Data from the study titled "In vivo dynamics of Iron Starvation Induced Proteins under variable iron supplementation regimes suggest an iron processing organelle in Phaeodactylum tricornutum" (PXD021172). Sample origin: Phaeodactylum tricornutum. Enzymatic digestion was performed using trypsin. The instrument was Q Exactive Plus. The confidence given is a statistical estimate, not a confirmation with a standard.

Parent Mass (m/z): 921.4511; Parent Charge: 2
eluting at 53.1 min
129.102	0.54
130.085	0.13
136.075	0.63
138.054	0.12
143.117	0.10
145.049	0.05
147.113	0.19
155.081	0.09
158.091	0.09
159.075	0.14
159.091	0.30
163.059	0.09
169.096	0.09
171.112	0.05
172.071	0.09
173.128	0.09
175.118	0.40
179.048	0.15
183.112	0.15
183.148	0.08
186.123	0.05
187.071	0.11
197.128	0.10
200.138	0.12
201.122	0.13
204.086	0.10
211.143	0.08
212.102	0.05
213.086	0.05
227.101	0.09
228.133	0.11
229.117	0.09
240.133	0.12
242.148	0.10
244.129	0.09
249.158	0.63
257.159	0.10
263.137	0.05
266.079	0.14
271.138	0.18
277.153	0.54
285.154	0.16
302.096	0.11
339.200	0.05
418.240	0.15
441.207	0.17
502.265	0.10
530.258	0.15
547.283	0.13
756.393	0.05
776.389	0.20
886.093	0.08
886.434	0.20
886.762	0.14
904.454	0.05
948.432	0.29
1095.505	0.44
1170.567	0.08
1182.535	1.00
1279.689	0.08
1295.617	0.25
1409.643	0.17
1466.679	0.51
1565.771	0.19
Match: LYVGNLSFD[+57.0215]TQEGSVR
Certainty: fair
Could also be: LYVGNLSFDTQE[+57.0215]GSVR (speculative)
Protein's organism: Phaeodactylum tricornutum; Measured neutral mass: 1840.888 Da
Fragment annotation, assuming the first: y1 (175.118) | y4 (418.240) | y7 (776.389) | y8 (948.432) | y9 (1095.505) | y10 (1182.535) | y12 (1409.643) | y13 (1466.679) | y14 (1565.771) | b2 (277.153) | b5 (547.283) | b11 (1295.617) | y1-NH3 (158.091) | y2-NH3 (257.159) | b5-NH3 (530.258) | a2 (249.158) | internal EG-CO (159.075) | internal GN (172.071) | internal LS-CO (173.128) | internal LS-H2O (183.112) | internal EG (187.071) | internal NL-CO (200.138) | internal LS (201.122) | internal NL (228.133) | internal GSV (244.129) | internal YV (263.137) | internal VGN (271.138) | internal GNL (285.154) | imm(Y) (136.075)